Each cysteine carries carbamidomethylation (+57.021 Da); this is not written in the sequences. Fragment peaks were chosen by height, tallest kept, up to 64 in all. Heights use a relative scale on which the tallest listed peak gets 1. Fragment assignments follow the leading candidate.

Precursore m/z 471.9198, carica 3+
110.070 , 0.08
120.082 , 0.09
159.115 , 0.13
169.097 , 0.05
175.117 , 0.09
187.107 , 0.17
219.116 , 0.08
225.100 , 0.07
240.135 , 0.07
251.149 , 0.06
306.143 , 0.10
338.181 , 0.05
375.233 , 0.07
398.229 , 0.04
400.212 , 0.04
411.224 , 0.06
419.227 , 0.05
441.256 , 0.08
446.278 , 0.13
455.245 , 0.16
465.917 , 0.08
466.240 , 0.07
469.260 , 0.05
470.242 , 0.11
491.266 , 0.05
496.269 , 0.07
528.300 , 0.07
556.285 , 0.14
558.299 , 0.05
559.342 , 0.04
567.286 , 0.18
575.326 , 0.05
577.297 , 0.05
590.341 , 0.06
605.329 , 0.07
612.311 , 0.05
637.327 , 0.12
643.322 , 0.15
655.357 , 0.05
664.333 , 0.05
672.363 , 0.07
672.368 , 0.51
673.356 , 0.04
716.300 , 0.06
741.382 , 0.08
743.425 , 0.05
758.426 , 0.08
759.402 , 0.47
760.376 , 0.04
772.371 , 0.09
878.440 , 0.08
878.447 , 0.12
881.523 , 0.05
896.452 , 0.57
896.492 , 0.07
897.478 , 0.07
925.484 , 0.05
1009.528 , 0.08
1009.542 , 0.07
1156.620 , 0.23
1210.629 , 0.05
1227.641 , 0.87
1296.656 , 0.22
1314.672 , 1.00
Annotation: y1 +R at 175.12, y3 +TV at 375.23, y4 +A at 446.28, y6 +PE at 672.37, y7 +S at 759.40, y8 +H at 896.45, y9 +L at 1009.54, y10 +F at 1156.62, y11 +A at 1227.64, y12 +S at 1314.67, b2 +VS at 187.11, b6 at 655.36, y5-NH3 at 558.30, y7-H2O at 741.38, y8-H2O at 878.45, y9-H2O(2+) at 496.27, y11-NH3 at 1210.63, y11-H2O(2+) at 605.33, y12-H2O at 1296.66, b2-H2O at 169.10, b3-H2O at 240.14, b8-H2O(2+) at 411.22, a2 at 159.12, prec-H2O(3+) at 465.92, prec-NH3(3+) at 466.24, HS internal at 225.10, LH internal at 251.15, SAF internal at 306.14, LHS internal at 338.18, SAFL internal at 419.23, imm. H at 110.07, imm. F at 120.08
Peptide: VSAFLHSPEATVR
Confidence: firm, 99%
Elemental formula: C63H100N18O19
Error: -2.6 ppm

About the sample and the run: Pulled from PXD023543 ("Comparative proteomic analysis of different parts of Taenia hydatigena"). The biological material was derived from Taenia hydatigena. Digestion enzyme: trypsin. Measured on TripleTOF 5600.